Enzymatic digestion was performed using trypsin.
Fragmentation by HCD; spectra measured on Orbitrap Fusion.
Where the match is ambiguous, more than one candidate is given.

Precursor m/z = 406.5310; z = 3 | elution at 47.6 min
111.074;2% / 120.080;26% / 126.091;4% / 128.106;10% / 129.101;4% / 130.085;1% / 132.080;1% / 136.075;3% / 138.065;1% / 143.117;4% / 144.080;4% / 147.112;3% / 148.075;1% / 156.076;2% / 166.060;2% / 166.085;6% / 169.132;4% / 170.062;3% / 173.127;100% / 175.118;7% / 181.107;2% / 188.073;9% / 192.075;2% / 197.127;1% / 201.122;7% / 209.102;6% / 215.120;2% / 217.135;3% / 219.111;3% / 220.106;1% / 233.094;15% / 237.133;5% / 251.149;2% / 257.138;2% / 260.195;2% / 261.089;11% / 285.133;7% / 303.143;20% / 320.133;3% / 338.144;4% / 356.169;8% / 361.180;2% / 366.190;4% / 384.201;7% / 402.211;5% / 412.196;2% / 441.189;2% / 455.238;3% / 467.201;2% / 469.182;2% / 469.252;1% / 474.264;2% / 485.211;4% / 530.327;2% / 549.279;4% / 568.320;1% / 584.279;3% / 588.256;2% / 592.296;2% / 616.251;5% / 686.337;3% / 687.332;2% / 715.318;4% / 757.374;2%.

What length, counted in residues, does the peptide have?
Residue count: 10.

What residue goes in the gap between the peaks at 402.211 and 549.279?
The gap amounts to 147.068; the matching residue is phenylalanine (F) at residue mass 147.068.

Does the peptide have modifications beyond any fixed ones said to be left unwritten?
Negative.

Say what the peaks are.
166.085 y1, 303.143 y2, 402.211 y3, 549.279 y4, 686.337 y5, 757.374 y6, 201.122 b2, 148.075 y1-H2O, 285.133 y2-H2O, 384.201 y3-H2O, 173.127 a2, 181.107 int. AH-CO, 209.102 int. AH, 233.094 int. ME-CO, 237.133 int. VH, 261.089 int. ME, 320.133 int. EAH-H2O, 338.144 int. EAH, 356.169 int. AHF, 455.238 int. AHFV, 469.182 int. MEAH, 485.211 int. EAHF, 120.080 F immonium

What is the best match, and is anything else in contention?
SIMEAHFVHF - confident, 99%

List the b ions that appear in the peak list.
b2.

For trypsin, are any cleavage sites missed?
Zero.

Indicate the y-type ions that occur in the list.
y1, y2, y3, y4, y5 and y6.

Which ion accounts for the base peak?
The identity of the m/z 173.127 peak is a2: the first 2 residues (SI), charge 1+, minus CO.